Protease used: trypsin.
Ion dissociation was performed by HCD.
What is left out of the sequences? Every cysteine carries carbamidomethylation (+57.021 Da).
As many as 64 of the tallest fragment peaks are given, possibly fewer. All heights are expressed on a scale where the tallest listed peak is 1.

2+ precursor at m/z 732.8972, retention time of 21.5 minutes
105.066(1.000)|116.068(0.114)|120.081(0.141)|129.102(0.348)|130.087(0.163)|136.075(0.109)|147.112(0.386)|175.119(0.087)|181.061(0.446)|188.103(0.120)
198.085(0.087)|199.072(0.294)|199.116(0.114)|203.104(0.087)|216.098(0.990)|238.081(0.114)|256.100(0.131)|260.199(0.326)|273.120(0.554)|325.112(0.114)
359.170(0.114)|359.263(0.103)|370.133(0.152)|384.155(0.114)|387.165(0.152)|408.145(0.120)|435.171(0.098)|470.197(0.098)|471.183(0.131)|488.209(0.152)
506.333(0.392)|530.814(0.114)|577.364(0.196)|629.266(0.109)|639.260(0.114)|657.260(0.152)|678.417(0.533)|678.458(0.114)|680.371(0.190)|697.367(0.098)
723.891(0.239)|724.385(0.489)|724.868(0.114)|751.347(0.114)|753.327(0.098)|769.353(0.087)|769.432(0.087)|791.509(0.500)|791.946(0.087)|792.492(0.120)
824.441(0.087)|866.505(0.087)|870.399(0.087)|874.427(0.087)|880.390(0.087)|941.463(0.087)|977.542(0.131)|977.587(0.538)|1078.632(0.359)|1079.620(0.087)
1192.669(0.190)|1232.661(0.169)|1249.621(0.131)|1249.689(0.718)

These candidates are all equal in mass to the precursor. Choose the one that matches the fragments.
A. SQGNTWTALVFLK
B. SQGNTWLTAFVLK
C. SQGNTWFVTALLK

SQGNTWLTAFVLK, labeled B.

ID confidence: 99%
Fragment annotation:
ion	m/z
imm F	120.081
y1-H2O	129.102
y1-NH3	130.087
y1	147.112
a2	188.103
b2-H2O	198.085
b2-NH3	199.072
b2	216.098
y2	260.199
b3	273.120
a4	359.170
y3	359.263
b4-NH3	370.133
b4	387.165
b5-H2O	470.197
b5-NH3	471.183
b5	488.209
y4	506.333
y9-H2O++	530.814
y5	577.364
b6-NH3	657.260
y6	678.417
y12-H2O++	680.371
precursor-H2O++	723.891
precursor-NH3++	724.385
b7-H2O	769.353
y7	791.509
b8-H2O	870.399
b9-H2O	941.463
y8	977.587
y9	1078.632
y10	1192.669
y11-NH3	1232.661
y11	1249.689